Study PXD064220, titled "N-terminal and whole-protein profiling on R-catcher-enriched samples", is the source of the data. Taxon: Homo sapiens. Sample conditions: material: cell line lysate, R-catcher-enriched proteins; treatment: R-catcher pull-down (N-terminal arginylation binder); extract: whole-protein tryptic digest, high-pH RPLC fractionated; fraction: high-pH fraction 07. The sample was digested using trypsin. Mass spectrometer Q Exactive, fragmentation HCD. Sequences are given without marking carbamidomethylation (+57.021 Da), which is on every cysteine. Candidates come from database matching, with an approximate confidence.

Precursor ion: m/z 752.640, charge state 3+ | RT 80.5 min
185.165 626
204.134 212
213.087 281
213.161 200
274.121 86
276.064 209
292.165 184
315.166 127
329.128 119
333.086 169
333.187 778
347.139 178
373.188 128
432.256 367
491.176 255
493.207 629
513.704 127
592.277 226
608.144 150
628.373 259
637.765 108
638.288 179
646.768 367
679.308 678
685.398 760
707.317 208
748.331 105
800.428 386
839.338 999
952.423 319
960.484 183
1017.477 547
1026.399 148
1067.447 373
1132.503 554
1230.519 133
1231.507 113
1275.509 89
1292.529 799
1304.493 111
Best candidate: YKCSVCP[Oxidation]DYDLCSVCEGK, 75%
Peak identities:
204.134: y2
292.165: b2
315.166: y3-H2O
329.128: int(CSV-H2O)
347.139: int(CSV)
493.207: y4
513.704: b8²⁺
592.277: y5
679.308: y6
839.338: y7
952.423: y8
1026.399: b8
1067.447: y9
1230.519: y10
1304.493: b10